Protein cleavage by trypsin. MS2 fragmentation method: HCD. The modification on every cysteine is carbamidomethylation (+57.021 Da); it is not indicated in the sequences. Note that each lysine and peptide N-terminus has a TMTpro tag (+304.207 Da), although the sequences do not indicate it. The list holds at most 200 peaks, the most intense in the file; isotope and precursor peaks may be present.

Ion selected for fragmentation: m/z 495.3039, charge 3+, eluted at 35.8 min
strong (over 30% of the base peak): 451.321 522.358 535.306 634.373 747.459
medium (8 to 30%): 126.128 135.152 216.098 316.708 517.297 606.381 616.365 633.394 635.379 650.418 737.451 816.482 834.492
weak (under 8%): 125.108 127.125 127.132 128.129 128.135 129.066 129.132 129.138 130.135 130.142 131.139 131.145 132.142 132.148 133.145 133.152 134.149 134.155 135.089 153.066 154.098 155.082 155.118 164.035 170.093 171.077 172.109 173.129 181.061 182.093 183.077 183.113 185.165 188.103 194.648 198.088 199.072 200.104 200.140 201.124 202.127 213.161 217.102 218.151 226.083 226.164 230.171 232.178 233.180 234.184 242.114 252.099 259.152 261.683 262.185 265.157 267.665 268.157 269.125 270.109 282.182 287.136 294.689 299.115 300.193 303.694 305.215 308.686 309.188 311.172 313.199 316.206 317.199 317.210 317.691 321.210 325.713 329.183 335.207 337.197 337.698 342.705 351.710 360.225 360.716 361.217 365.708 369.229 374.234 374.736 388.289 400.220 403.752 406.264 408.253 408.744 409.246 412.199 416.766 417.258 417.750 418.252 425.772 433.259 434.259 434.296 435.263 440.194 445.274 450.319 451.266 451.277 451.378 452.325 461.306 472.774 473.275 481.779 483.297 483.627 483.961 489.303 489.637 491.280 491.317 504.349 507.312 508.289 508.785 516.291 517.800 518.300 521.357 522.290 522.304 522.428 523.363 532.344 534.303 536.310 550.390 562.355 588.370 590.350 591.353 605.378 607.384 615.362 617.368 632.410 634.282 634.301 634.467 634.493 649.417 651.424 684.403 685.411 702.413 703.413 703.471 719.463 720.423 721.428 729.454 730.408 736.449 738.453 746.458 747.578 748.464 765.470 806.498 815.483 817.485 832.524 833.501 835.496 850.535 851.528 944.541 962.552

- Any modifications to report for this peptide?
  The answer is no.

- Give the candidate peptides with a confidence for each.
  ETVLSQAK (confidence 0.99)

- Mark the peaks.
  reporter 126.128
reporter 127.125
reporter 127.132
reporter 128.129
reporter 128.135
reporter 129.132
reporter 129.138
reporter 130.135
reporter 130.142
reporter 131.139
reporter 131.145
reporter 132.142
reporter 132.148
reporter 133.145
reporter 133.152
reporter 134.149
reporter 134.155
reporter 135.152
int QA-28 172.109
int TV-28 173.129
int TV-18 183.113
int VL-28 185.165
int SQ-28 188.103
int SQ-18 198.088
int QA 200.104
int TV 201.124
int TV 13C 202.127
int VL 213.161
int SQ 216.098
int SQ 13C 217.102
y1^2 226.164
y2^2 261.683
y2^2 13C 262.185
int SQA-18 269.125
int VLS-18 282.182
int SQA 287.136
int VLS 300.193
tag ion 305.215
int LSQ-18 311.172
y3-17^2 317.199
y3^2 325.713
int LSQ 329.183
y4-18^2 360.225
y4-17^2 360.716
y4-17^2 13C 361.217
y4^2 369.229
int LSQA 400.220
a1 406.264
y5-18^2 416.766
y5-17^2 417.258
y5^2 425.772
b1 434.259
y1-17 434.296
b1 13C 435.263
y1 451.321
y1 13C 452.325
precursor-18^3 489.303
precursor-18^3 13C 489.637
y2-18 504.349
a2 507.312
b2-18 517.297
b2-18 13C 518.300
y2 522.358
y2 13C 523.363
b2 535.306
b2 13C 536.310
a3 606.381
a3 13C 607.384
b3-18 616.365
b3-18 13C 617.368
y3-18 632.410
y3-17 633.394
b3 634.373
b3 13C 635.379
y3 650.418
y3 13C 651.424
a4 719.463
y4-17 720.423
y4-17 13C 721.428
b4-18 729.454
y4 737.451
y4 13C 738.453
b4 747.459
b4 13C 748.464
a5 806.498
b5-18 816.482
b5-18 13C 817.485
y5-18 832.524
y5-17 833.501
b5 834.492
b5 13C 835.496
y5 850.535
b6-18 944.541
b6 962.552

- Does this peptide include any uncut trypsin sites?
  Missed sites: 0.

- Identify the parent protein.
  A-kinase anchor protein 5 (Akap5, D3YVF0), residues 361 to 368.

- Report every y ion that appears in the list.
  y1, y2, y3, y4 and y5.

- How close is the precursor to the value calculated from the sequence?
  Compared with the calculated m/z (495.3040), the error amounts to -0.3 ppm.